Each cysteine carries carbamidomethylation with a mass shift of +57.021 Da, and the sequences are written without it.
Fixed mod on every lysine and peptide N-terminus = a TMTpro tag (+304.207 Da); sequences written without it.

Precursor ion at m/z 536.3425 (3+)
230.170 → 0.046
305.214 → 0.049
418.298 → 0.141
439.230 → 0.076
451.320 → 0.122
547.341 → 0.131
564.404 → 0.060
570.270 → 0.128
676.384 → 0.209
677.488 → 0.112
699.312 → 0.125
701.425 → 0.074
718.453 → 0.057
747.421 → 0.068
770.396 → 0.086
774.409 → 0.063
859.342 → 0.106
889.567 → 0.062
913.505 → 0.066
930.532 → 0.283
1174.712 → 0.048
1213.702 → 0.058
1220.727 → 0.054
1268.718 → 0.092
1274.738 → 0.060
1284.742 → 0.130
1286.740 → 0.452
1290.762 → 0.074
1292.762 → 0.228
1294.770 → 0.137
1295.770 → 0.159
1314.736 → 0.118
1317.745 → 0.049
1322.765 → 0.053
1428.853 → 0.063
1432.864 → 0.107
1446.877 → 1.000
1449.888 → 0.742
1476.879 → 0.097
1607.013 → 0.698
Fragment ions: 451.320 (y1), 564.404 (y2), 677.488 (y3), 889.567 (y5), 418.298 (b1), 718.453 (b4), 930.532 (b6), 701.425 (b4-NH3), 913.505 (b6-NH3), 1607.013 (parent), 305.214 (whole tag)
Best hit: LGSRPDLIK (confidence 99%)
Modified residues: only the fixed ones | Monoisotopic mass: 1606.0063 Da | Mass error: -0.4 ppm | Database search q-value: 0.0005 | Source protein: Inactive hydroxysteroid dehydrogenase-like protein 1 (Hsdl1, Q4V8B7) | Residues: 56-64 | Taxon: Rattus norvegicus | Precursor neutral mass: 1606.006 Da

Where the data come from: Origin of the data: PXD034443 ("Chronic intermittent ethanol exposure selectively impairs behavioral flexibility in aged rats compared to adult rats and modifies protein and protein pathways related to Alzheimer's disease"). The sample material stems from Rattus norvegicus. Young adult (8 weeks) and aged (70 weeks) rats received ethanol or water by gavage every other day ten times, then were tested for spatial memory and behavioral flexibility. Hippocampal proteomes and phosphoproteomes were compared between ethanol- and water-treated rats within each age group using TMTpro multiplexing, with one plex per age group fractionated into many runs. Recorded for this sample: material: hippocampus; time: aged (70 weeks old at start); tmt mix: ethanol gavage and water gavage rats; fraction: 13. Protease for the digest: trypsin. Mass spectrometer: Q Exactive HF.